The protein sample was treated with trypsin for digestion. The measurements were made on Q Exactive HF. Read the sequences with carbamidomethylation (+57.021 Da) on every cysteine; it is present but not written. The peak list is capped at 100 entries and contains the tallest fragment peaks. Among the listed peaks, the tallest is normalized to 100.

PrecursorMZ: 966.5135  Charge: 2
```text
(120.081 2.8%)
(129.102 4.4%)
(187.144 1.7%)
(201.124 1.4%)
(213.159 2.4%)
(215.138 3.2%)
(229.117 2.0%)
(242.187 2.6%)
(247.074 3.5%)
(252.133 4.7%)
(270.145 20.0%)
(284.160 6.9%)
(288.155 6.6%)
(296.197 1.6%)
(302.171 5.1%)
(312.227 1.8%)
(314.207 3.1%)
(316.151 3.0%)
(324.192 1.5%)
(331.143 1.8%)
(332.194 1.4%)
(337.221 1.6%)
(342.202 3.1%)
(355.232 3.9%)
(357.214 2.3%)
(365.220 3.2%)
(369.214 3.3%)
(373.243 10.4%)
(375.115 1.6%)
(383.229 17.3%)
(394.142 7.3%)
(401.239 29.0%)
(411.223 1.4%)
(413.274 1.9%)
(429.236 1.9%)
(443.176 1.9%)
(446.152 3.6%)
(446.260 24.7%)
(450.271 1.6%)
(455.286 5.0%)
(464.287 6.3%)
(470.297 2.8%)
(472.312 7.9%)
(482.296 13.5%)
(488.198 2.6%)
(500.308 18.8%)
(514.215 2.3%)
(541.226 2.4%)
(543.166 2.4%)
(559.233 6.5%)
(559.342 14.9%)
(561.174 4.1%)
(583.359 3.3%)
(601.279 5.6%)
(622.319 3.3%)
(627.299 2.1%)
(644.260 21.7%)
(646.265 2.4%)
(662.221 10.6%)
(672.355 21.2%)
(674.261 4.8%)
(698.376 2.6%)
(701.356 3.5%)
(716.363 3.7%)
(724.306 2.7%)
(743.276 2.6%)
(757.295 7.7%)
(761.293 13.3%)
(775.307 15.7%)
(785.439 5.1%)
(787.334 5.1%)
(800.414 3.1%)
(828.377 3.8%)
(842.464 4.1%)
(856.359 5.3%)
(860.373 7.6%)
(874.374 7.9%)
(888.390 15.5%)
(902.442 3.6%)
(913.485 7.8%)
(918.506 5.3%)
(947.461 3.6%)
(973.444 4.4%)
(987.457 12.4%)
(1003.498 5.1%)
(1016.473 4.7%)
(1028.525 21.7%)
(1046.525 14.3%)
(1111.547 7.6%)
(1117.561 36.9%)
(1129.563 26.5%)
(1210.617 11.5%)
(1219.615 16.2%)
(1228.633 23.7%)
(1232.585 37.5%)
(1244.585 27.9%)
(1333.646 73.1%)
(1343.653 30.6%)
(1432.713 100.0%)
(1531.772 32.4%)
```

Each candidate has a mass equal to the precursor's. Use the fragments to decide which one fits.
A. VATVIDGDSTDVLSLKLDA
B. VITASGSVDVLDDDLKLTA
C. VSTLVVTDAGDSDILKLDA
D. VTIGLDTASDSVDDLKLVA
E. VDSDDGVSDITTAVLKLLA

It is C, VSTLVVTDAGDSDILKLDA. Match counts for b and y ions: 2 for A, 2 for B, 11 for C, 2 for D and 1 for E.

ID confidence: 99%
Annotation:
446.260: y4
559.342: y5 +L
1046.525: y10
1117.561: y11 +A
1232.585: y12 +D
1333.646: y13 +T
1432.713: y14 +V
1531.772: y15 +V
288.155: b3 +VST
401.239: b4 +L
500.308: b5 +V
429.236: y4-NH3
1028.525: y10-H2O
270.145: b3-H2O
383.229: b4-H2O
482.296: b5-H2O
913.485: b18-NH3++
373.243: a4
472.312: a5
187.144: internal TL-CO
201.124: internal VT
213.159: internal LV
215.138: internal TL
229.117: internal DI
242.187: internal LK
284.160: internal STL-H2O
296.197: internal TLV-H2O
302.171: internal STL
312.227: internal LVV
314.207: internal TLV
316.151: internal VTD
342.202: internal DIL
357.214: internal KLD
375.115: internal GDSD
413.274: internal TLVV
470.297: internal DILK